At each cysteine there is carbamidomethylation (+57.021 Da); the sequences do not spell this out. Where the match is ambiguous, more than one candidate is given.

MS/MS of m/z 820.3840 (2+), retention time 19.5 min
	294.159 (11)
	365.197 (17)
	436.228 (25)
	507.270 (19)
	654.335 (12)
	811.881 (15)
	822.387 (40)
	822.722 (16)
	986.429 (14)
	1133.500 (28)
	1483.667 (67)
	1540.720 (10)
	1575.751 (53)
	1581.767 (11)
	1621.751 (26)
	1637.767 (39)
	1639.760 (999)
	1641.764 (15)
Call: GVHAAAFYDDM[Oxidation]TLGR [probable]
Modified residues: oxidation on M11 | Molecular formula: C71H106N20O23S | Precursor mass error: +4.5 ppm | Explained intensity: 85% | Bonds covered: 6 of 14 | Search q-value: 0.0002 | Order taken from the database: G1-V2, Y8-R15
Fragment matches: 986.429 is y8, 1133.500 is y9, 1483.667 is y13, 294.159 is b3, 365.197 is b4, 436.228 is b5, 507.270 is b6, 654.335 is b7, 811.881 is precursor-NH3++, 1639.760 is precursor

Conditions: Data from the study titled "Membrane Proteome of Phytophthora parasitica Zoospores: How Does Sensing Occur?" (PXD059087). Sample organism: Phytophthora nicotianae. Recorded for this sample: material: zoospore flagella membrane fraction; time: zoospore stage; medium: V8 liquid medium, then 2% water agar for 7 days, zoospores released in water; extract: membrane-enriched (Mem-PER), SDS-PAGE gel band in-gel tryptic digest. The enzyme used for digestion was trypsin. Instrument | timsTOF Pro.